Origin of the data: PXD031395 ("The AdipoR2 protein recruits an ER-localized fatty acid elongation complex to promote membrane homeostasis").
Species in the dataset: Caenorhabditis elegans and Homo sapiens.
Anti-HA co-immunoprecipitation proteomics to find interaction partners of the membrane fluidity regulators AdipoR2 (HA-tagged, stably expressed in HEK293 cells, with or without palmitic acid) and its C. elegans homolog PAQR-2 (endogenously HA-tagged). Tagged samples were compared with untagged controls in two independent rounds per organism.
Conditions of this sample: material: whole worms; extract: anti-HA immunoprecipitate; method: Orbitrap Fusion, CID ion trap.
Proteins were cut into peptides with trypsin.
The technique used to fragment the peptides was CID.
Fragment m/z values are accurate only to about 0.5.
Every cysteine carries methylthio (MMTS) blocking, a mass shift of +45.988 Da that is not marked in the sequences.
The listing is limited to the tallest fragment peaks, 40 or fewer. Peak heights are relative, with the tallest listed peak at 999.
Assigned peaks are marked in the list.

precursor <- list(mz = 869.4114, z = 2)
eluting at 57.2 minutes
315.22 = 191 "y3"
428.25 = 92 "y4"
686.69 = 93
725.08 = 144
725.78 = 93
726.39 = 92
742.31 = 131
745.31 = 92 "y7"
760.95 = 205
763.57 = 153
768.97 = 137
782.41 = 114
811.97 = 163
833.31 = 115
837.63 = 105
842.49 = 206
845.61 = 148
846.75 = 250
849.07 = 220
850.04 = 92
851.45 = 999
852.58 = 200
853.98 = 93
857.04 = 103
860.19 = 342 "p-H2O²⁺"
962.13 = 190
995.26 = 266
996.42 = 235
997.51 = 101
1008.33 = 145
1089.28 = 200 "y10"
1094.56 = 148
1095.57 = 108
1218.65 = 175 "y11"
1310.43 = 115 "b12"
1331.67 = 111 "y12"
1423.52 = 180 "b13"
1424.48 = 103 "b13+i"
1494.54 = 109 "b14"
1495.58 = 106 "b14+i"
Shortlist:
  CSGILETNEM[Oxidation]AVIAPK 90%
Calculated mass: 1736.8147 Da | Precursor error: -3.7 ppm | Cleavages seen: 7 of 15 | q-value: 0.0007 | Protein match: Protein espinas (lim-9, A0A0K3AQM0) | Measured neutral mass: 1736.808 Da